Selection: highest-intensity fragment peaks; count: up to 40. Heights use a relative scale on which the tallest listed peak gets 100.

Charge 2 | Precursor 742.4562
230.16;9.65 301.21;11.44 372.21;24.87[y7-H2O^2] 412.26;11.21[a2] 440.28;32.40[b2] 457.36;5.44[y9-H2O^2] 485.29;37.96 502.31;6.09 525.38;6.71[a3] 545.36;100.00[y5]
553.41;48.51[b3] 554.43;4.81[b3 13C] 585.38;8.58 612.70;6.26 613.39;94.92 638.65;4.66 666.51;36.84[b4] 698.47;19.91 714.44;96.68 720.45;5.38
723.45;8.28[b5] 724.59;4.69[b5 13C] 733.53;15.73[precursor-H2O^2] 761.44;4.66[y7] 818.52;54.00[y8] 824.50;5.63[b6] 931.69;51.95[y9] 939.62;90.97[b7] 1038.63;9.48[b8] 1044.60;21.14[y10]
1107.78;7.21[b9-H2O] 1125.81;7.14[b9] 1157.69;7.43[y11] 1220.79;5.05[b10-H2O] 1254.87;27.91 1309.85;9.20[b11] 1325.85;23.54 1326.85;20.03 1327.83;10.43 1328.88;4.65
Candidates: {"[TMT6plex]-PLLIGTDVSLAR": "99%"}
Modifications: a TMT 6/10/11-plex tag on the N-terminus
Intensity explained: 60%
Backbone bonds with an ion: 10 of 11
Protein match: DDB1- and CUL4-associated factor 1 (DCAF1, Q9Y4B6)
Species: Homo sapiens
Neutral mass: 1482.898 Da
Order not shown by the fragments: L10-A11

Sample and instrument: In terms of species, the sample is from Homo sapiens. Experimental condition: material: cell line lysate. Peptides were generated by digestion with trypsin. Which instrument and fragmentation? Orbitrap Fusion and CID. Fragment m/z values are accurate only to about 0.5.